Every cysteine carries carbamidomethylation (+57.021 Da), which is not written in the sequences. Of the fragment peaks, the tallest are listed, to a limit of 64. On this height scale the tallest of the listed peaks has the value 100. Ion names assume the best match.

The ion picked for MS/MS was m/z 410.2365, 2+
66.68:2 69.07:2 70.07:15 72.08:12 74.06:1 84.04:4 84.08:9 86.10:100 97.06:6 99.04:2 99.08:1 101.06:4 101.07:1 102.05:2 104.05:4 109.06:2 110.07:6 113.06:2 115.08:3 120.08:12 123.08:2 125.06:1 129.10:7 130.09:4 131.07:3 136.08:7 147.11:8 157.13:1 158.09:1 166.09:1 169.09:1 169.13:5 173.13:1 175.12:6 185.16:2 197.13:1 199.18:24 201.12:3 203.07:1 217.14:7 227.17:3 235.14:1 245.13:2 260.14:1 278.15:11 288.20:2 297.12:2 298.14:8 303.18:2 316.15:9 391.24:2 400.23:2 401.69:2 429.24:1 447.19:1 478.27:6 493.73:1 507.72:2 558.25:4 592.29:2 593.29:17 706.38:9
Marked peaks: 147.11: y1, 278.15: y2, 391.24: y3, 478.27: y4, 593.29: y5, 706.38: y6, 227.17: b2, 429.24: b4, 129.10: y1-H2O, 130.09: y1-NH3, 260.14: y2-H2O, 199.18: a2, 173.13: int. SL-CO, 201.12: int. SL, 203.07: int. DS, 217.14: int. LM-CO, 245.13: int. LM, 298.14: int. LDS-H2O, 316.15: int. LDS, 447.19: int. DSLM, 84.08: imm(K-NH3), 86.10: imm(L/I), 104.05: imm(M)
Sequence: LLDSLMK
Match probability: 95%
Modified residues: none; Precursor error: +1.5 ppm; Explained intensity: 65%; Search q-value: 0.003; Neutral mass: 818.458 Da

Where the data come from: Sampled organism(s): Mus musculus. The sample: material: whole brain; genotype: wild type (Grb2 fl/fl control). Enzyme: trypsin. Acquired on Q Exactive Plus with HCD.